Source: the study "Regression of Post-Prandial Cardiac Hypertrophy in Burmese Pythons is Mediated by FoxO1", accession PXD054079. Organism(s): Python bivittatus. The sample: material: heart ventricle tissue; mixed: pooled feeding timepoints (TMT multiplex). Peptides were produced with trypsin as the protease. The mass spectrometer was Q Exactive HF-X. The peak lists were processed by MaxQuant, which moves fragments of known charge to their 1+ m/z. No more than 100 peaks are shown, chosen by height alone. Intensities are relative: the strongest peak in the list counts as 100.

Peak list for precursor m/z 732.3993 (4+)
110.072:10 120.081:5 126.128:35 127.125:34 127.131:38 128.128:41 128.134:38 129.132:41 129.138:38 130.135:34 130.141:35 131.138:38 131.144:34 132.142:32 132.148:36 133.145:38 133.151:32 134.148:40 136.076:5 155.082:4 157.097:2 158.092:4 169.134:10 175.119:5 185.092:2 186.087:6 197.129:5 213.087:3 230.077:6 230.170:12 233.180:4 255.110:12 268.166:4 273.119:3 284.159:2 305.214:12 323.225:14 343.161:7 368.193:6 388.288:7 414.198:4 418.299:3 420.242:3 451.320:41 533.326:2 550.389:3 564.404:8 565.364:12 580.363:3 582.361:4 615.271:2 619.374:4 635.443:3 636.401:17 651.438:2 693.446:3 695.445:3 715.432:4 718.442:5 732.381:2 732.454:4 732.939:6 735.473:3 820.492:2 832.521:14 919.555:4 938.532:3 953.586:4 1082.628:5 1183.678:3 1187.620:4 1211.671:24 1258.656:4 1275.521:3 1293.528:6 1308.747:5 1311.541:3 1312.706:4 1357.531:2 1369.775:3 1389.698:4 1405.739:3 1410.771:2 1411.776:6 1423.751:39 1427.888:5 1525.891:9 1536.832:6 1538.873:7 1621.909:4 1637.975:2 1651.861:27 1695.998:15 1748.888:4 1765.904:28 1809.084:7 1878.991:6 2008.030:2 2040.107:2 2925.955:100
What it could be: {"(tmtpro)-RLHIEEEPDLDNLESPVANK(tmtpro)": "99%"}
Molecular formula: C115[13C]14H210N30[15N]4O42; Precursor error: -0.4 ppm; Protein match: Sorbin and SH3 domain-containing protein 2 isoform X1 (SORBS2, A0A9F5MUI1); Residues: 1087-1106; Organism: Python bivittatus
Explained peaks:
y1: 451.320
y2: 565.364
y3: 636.401
y4: 735.473
y5: 832.521
y6: 919.555
b5: 953.586
b6: 1082.628
b7: 1211.671
b9: 1423.751
b10: 1536.832
b11: 1651.861
b12: 1765.904
b13: 1878.991
b14: 2008.030
y3-NH3: 619.374
y4-NH3: 718.442
b3-H2O: 693.446
b9-H2O: 1405.739
b12-NH3: 1748.888
a7: 1183.678
int. SP-CO: 157.097
int. AN-CO: 158.092
int. PV-CO: 169.134
int. SP: 185.092
int. AN: 186.087
int. PV: 197.129
int. PD: 213.087
int. DN: 230.077
int. PVA: 268.166
int. SPV: 284.159
int. LDN: 343.161
H immonium: 110.072
tag ion: 305.214
reporter: 126.128
reporter: 127.125
reporter: 127.131
reporter: 128.128
reporter: 128.134
reporter: 129.132
reporter: 129.138
reporter: 130.135
reporter: 130.141
reporter: 131.138
reporter: 131.144
reporter: 132.142
reporter: 132.148
reporter: 133.145
reporter: 133.151
reporter: 134.148